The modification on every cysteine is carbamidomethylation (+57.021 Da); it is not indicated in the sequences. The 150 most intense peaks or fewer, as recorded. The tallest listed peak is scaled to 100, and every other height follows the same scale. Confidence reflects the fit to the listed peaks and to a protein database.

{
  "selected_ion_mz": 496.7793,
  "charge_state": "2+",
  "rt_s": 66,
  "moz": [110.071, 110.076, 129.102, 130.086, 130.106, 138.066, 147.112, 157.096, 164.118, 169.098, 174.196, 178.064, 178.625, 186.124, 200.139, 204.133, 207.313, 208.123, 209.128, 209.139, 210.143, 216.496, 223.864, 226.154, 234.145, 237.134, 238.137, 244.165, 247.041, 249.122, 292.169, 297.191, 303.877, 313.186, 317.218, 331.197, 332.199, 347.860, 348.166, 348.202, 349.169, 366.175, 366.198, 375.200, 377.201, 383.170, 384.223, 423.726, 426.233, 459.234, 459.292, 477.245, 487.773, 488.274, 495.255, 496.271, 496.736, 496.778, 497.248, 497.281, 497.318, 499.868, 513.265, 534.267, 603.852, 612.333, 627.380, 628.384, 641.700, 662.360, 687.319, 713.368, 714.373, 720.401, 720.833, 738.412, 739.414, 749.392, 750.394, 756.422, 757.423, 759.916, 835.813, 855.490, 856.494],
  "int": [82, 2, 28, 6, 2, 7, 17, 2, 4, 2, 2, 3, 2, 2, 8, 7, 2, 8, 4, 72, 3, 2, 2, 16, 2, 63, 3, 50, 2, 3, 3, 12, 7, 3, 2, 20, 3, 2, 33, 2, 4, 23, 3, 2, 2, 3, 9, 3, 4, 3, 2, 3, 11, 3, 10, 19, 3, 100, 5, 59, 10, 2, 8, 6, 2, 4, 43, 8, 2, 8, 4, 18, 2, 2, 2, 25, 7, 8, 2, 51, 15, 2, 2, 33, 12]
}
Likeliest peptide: HVEPAKSPK (99%)
Mods: none | Formula: C44H73N13O13 | Monoisotopic mass: 991.5451 Da | Bonds covered: 7 of 8 | Protein match: Triadin (TRDN, Q13061) | Organism: Homo sapiens | Observed mass: 991.544 Da
Fragment assignments: immonium H = 110.071; y1-H2O = 129.102; y1-NH3 = 130.086; y1-H2O isotope = 130.106; y1 = 147.112; internal PA = 169.098; internal AK = 200.139; a2 = 209.139; a2 isotope = 210.143; y2-H2O = 226.154; b2 = 237.134; b2 isotope = 238.137; y2 = 244.165; internal PAK = 297.191; y3-H2O = 313.186; y3 = 331.197; y3 isotope = 332.199; b3-H2O = 348.166; b3-H2O isotope = 349.169; b3 = 366.175; b7-H2O++ = 366.198; b7++ = 375.200; internal PAKS = 384.223; b8++ = 423.726; internal EPAK = 426.233; y4 = 459.292; precursor-H2O++ = 487.773; precursor-H2O++ isotope = 488.274; precursor++ = 496.778; precursor++ isotope = 497.281; b5 = 534.267; y6 = 627.380; y6 isotope = 628.384; b6 = 662.360; y7-H2O = 738.412; y7-H2O isotope = 739.414; b7 = 749.392; b7 isotope = 750.394; y7 = 756.422; y7 isotope = 757.423; y8 = 855.490; y8 isotope = 856.494

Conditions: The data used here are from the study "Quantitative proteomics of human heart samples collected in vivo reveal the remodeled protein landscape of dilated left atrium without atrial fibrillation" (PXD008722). The material is from Homo sapiens. Conditions of this sample: material: right atrium biopsy; clinical group: mitral valve regurgitation; fraction: 8. The enzyme used for digestion was trypsin. Instrument = Q Exactive; fragmentation = HCD.